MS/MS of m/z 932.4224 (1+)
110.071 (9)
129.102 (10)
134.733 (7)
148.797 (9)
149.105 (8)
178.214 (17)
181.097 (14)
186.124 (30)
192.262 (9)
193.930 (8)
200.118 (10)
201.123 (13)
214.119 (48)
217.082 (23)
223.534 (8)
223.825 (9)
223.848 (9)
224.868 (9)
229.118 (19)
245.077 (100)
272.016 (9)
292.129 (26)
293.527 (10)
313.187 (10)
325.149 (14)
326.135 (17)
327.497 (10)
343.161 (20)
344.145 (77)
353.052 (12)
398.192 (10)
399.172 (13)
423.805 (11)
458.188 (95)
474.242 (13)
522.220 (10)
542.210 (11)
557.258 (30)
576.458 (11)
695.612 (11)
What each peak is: 245.077 b2 | 458.188 b4 | 344.145 b3 | 214.119 internal-VN | 557.258 b5 | 186.124 internal-VN-CO | 217.082 a2 | 343.161 internal-EVN | 229.118 y2-H2O | 325.149 internal-EVN-H2O | 313.187 internal-VNV
Leading candidate: DEVNVEEV (prob. 75%) / DLDNVLED (prob. 20%)

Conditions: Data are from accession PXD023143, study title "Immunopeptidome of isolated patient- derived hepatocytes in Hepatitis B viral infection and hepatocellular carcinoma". organism=Homo sapiens. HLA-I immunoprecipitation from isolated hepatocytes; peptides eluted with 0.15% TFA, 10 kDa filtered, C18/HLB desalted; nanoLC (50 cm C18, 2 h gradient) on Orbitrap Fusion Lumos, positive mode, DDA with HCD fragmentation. Sample conditions: extract: HLA-I bound peptides (immunoprecipitation). Protease digestion: not performed. MS instrument: Orbitrap Fusion Lumos | fragmentation: HCD.